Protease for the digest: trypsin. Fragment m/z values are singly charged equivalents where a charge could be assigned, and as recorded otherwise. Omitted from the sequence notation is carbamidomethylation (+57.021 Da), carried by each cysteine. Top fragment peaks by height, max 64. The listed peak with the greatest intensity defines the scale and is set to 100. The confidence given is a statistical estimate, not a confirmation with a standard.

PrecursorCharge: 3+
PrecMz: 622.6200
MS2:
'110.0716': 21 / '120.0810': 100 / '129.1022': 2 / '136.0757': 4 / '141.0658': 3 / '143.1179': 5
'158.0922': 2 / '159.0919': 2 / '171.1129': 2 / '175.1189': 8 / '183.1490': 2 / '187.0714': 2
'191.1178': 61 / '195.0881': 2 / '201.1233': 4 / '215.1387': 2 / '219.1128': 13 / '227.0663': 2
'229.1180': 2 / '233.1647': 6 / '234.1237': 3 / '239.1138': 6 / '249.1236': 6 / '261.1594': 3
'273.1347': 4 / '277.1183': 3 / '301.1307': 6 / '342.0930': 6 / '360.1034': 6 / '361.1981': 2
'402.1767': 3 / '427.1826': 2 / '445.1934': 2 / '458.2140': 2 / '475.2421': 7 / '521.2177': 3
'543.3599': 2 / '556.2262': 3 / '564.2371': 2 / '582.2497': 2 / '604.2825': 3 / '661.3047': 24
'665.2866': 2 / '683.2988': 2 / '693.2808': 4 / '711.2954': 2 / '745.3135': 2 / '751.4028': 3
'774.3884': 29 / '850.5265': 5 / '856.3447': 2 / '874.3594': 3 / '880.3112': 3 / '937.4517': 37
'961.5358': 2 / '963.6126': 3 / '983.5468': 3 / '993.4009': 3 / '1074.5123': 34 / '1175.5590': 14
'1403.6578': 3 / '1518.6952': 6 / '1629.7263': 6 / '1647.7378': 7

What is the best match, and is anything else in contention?
1) AFEDDLTHYLGENWR, probability 99%

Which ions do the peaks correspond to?
110.0716 imm(H), 120.0810 imm(F), 136.0757 imm(Y), 143.1179 internal LG-CO, 158.0922 y1-NH3, 159.0919 imm(W), 171.1129 internal LG, 175.1189 y1, 187.0714 internal GE, 191.1178 a2, 201.1233 internal DL-CO, 215.1387 internal LT, 219.1128 b2, 229.1180 internal DL, 239.1138 internal TH, 249.1236 internal FE-CO, 273.1347 internal HY-CO, 277.1183 internal FE, 301.1307 internal HY, 342.0930 internal EDD-H2O, 360.1034 internal EDD, 361.1981 y2, 402.1767 internal THY, 445.1934 internal DDLT, 458.2140 y3-NH3, 475.2421 y3, 604.2825 y4, 661.3047 y5, 774.3884 y6, 937.4517 y7, 1074.5123 y8, 1175.5590 y9, 1403.6578 y11, 1518.6952 y12, 1629.7263 y13-H2O, 1647.7378 y13

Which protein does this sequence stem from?
Heme oxygenase (SFRICE_010534, A0A2H1WKS1, Spodoptera frugiperda), residues 81 to 95 (shared; other genes: 1).

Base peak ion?
What appears at m/z 120.0810 is imm(F), namely the immonium ion of phenylalanine.

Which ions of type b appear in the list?
b2.